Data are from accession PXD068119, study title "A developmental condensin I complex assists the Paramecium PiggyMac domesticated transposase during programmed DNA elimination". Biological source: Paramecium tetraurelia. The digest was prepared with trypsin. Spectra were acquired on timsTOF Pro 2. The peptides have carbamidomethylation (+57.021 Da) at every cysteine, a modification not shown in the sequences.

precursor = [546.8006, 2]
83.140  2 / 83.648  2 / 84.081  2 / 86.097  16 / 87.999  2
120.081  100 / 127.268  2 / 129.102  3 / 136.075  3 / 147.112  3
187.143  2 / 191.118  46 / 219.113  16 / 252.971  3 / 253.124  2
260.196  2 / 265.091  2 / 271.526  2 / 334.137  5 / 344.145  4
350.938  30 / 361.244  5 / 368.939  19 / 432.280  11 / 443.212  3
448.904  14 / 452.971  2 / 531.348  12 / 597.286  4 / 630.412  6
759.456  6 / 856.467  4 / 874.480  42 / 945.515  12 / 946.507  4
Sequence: FADEVVATIK (99%)
Matched intensity: 76%
Bond coverage: 9 of 9
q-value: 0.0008
Taxon: Paramecium tetraurelia
Observed mass: 1091.587 Da
Fragment ions:
ion	m/z
Imm-K-NH3	84.081
Imm-L/I	86.097
Imm-F	120.081
y(1)-H2O	129.102
y(1)	147.112
a(2)	191.118
b(2)	219.113
y(2)	260.196
b(3)	334.137
DEV internal	344.145
y(3)	361.244
y(4)	432.280
DEVV internal	443.212
y(5)	531.348
y(6)	630.412
y(7)	759.456
y(8)-H2O	856.467
y(8)	874.480
y(9)	945.515